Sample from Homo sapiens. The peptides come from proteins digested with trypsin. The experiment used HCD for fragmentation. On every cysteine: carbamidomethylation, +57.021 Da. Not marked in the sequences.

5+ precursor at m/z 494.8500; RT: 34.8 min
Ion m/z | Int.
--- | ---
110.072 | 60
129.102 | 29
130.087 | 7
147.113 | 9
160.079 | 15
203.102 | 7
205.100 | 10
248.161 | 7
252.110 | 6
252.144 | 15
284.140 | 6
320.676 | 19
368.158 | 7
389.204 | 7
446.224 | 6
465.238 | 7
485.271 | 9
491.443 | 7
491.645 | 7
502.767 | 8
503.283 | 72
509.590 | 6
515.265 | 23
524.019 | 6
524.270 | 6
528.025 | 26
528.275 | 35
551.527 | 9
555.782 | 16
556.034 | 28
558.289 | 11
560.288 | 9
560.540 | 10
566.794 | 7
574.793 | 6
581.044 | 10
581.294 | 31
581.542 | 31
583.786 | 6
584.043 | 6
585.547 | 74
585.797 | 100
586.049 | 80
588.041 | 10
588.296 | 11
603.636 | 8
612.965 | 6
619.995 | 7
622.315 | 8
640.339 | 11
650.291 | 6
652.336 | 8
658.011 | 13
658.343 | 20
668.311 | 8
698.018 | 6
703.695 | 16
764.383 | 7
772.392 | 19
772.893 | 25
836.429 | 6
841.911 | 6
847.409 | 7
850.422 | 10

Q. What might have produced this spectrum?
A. MTEHNSVKPWQQLNHHPGTTK
Probability correct: 99%

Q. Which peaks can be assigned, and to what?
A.
m/z 503.283: y5
m/z 110.072: imm(H)
m/z 129.102: y1-H2O
m/z 772.893: y13^2+ isotope
m/z 515.265: y13^3+
m/z 658.343: y17^3+ isotope
m/z 772.392: y13^2+
m/z 320.676: y6^2+
m/z 703.695: y18^3+
m/z 252.144: y5^2+
m/z 658.011: y17^3+
m/z 558.289: y10-NH3^2+
m/z 640.339: y6
m/z 205.100: a2
m/z 485.271: y5-H2O
m/z 147.113: y1
m/z 622.315: y11-NH3^2+
m/z 502.767: y9^2+
m/z 491.443: parent-NH3^5+
m/z 368.158: int(TEH)
m/z 491.645: parent-NH3^5+ isotope
m/z 389.204: y7^2+
m/z 566.794: y10^2+
m/z 248.161: y2
m/z 619.995: y16^3+
m/z 847.409: b14^2+
m/z 130.087: y1-NH3
m/z 836.429: y14^2+
m/z 446.224: y8^2+

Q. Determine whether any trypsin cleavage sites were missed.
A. No, none.

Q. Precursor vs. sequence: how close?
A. By calculation the m/z is 494.8467, which means an error of +6.7 ppm.

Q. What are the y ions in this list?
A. y1, y2, y5, y6, y7, y8, y9, y10, y13, y14, y16, y17 and y18.